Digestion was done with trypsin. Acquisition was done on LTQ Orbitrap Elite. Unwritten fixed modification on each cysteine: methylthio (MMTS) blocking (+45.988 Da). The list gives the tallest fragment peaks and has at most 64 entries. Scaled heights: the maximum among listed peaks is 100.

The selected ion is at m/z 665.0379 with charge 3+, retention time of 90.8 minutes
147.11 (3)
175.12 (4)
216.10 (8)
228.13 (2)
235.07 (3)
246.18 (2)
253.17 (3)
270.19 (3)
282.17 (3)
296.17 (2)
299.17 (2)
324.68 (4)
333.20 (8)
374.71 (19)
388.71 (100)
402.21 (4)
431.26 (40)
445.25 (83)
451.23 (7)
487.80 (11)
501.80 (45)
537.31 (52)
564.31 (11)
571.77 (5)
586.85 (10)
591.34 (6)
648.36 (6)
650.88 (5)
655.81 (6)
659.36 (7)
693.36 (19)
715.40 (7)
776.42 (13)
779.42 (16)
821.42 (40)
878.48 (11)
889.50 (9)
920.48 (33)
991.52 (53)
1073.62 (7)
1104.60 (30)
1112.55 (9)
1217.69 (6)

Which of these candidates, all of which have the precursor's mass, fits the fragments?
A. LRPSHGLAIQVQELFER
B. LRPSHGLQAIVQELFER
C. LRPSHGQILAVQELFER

Final answer: C, LRPSHGQILAVQELFER. Matched b and y fragment ions: 16 for A, 19 for B and 23 for C.

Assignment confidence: 99%
Assignments: 175.12 y1; 228.13 internal VQ; 253.17 b2-17; 270.19 b2; 296.17 b5^2; 299.17 internal GQI; 324.68 b6^2; 388.71 b7^2; 402.21 y6-18^2; 445.25 b8^2; 451.23 y3; 501.80 b9^2; 537.31 b10^2; 586.85 b11^2; 591.34 b5; 648.36 b6; 650.88 b12^2; 659.36 prec-17^3; 693.36 y5; 715.40 b13^2; 776.42 b7; 821.42 y6; 889.50 b8; 920.48 y7; 991.52 y8; 1073.62 b10; 1104.60 y9; 1217.69 y10